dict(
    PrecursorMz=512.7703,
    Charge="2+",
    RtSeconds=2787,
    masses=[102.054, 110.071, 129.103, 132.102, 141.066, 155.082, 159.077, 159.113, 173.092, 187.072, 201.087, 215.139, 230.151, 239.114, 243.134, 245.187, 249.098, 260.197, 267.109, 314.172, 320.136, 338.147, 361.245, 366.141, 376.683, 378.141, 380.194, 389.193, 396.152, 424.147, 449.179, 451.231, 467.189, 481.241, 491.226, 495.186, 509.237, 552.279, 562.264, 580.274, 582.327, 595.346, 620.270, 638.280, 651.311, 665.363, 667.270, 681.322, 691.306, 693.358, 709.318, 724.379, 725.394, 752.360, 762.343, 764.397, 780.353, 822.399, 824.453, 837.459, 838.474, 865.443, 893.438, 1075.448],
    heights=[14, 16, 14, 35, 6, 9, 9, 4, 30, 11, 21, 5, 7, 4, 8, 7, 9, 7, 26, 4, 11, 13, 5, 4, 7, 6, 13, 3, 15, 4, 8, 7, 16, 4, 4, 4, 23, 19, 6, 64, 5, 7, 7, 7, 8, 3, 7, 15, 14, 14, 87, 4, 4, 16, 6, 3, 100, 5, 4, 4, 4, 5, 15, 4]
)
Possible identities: {"AEIEHEALI": "99%"}
PTMs: none; Theoretical neutral mass: 1023.5237 Da; Share of listed intensity explained: 78%; Backbone bonds with an ion: 7 of 8; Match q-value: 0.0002; Protein match: Dedicator of cytokinesis protein 7 (DOCK7, Q96N67); Protein positions: 1463-1471; Species: Homo sapiens; Measured neutral mass: 1023.526 Da; Residues whose order the peaks leave open: A1-E2
Peaks accounted for: 132.102 y1, 245.187 y2, 582.327 y5, 824.453 y7, 201.087 b2, 314.172 b3, 580.274 b5, 709.318 b6, 780.353 b7, 893.438 b8, 693.358 y6-H2O, 562.264 b5-H2O, 691.306 b6-H2O, 762.343 b7-H2O, 173.092 a2, 552.279 a5, 681.322 a6, 752.360 a7, 865.443 a8, 215.139 internal EI-CO, 239.114 internal EH-CO, 243.134 internal EI, 249.098 internal EH-H2O, 267.109 internal EH, 320.136 internal HEA-H2O, 338.147 internal HEA, 378.141 internal EHE-H2O, 380.194 internal IEH, 396.152 internal EHE, 451.231 internal HEAL, 467.189 internal EHEA, 509.237 internal EIEH, 102.054 Imm-E, 110.071 Imm-H

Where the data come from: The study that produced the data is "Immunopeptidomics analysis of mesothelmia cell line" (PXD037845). Sample source (organism): Homo sapiens. Peptides analyzed as is, no protease digest. The measurements were made on Orbitrap Fusion.